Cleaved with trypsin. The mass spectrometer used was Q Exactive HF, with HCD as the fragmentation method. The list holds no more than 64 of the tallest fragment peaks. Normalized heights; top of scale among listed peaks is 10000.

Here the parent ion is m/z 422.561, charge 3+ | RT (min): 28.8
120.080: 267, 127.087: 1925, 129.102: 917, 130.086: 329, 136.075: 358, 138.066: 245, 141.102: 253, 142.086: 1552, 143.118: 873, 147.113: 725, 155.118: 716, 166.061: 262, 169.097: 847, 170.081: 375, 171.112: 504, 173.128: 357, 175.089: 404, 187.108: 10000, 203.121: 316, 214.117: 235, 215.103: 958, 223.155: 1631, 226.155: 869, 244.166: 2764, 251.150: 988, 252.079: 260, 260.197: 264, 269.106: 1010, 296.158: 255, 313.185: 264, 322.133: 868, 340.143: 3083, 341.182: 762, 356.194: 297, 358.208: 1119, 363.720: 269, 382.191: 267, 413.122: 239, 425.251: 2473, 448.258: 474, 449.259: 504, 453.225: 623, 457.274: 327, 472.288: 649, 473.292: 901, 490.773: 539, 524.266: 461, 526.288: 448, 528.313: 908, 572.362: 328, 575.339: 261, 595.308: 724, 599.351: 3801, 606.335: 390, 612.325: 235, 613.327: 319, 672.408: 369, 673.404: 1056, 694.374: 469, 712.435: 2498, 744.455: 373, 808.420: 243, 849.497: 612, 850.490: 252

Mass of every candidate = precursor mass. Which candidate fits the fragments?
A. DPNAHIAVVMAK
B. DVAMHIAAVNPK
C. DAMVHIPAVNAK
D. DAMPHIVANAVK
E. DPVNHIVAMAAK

Result: B, DVAMHIAAVNPK. b and y ion matches: 2 for A, 12 for B, 5 for C, 1 for D and 1 for E.

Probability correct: 99%
Explained peaks: y1-H2O+ 129.10; y1-NH3+ 130.09; int(VA-CO) 143.12; y1+ 147.11; int(VA) 171.11; a2+ 187.11; int(VN) 214.12; b2+ 215.10; int(HI-CO) 223.16; y2-H2O+ 226.16; y2+ 244.17; int(HI) 251.15; int(MH) 269.11; int(AMH) 340.14; y3-NH3+ 341.18; int(AAVN) 356.19; y3+ 358.21; int(MHI) 382.19; y8++ 425.25; int(AMHI) 453.23; y4+ 457.27; y9++ 490.77; y10++ 526.29; y5+ 528.31; y6+ 599.35; y7+ 712.44; y8+ 849.50